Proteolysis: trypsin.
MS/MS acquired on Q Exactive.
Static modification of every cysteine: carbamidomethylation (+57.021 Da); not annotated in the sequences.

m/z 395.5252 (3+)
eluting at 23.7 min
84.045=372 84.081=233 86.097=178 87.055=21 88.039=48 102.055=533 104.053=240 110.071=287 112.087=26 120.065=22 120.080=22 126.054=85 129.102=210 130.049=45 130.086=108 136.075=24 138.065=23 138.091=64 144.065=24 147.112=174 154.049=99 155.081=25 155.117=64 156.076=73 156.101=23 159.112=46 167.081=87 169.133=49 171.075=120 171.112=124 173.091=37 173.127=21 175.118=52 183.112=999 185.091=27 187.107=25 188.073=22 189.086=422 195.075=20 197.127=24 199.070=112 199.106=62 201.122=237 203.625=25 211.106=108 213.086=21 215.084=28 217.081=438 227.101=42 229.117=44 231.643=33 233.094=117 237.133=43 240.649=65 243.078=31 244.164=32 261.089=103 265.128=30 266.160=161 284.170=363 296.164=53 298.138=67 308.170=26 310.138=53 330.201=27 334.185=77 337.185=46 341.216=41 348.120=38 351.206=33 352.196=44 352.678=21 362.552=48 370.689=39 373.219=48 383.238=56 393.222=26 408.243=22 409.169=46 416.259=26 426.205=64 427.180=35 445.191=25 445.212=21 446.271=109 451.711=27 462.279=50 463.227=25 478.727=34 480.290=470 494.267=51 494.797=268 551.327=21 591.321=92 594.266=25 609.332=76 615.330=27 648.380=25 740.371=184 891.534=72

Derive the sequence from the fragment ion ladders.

For precursor m/z 395.5252 and charge 3+: neutral mass 1183.554 Da.

Beginning at water plus a proton (19.018), read the y ions from the C-terminus:
y1 147.112: +128.094 = K
y2 284.170: +137.058 = H
y3 383.238: +99.068 = V
y4 480.290: +97.052 = P
y5 609.332: +129.042 = E
y6 740.371: +131.039 = M
Last y ion to whole peptide (MH+): 444.19 = unidentified residues

b series, N-terminal end first, starting from the mass of a proton (1.007):
b2 229.117: +228.110 = perhaps D + L/I, or E + V, or M + P (order unknown)
b4 445.191: +216.074 = perhaps D + T, or E + S (order unknown)

Sequence with mass gaps: [228.110][216.074]MEPVHK.

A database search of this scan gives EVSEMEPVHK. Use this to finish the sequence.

- EV: calculated 228.111, observed 228.110
- SE: calculated 216.075, observed 216.074
The whole peptide comes to 1183.554 Da, against 1183.554 measured.

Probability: 99%
Assigned peaks: 84.045 imm E-H2O; 84.081 imm K-NH3; 102.055 a1; 104.053 imm M; 110.071 imm H; 129.102 y1-H2O; 130.086 y1-NH3; 147.112 y1; 201.122 a2; 211.106 b2-H2O; 229.117 b2; 240.649 y4(2+); 266.160 y2-H2O; 284.170 y2; 296.164 y5-H2O(2+); 298.138 b3-H2O; 334.185 int. PVH; 348.120 int. SEM; 370.689 y6(2+); 383.238 y3; 426.205 y7-H2O(2+); 427.180 b4-H2O; 445.191 b4; 462.279 y4-H2O; 463.227 int. EPVH; 478.727 y8(2+); 480.290 y4; 591.321 y5-H2O; 609.332 y5; 740.371 y6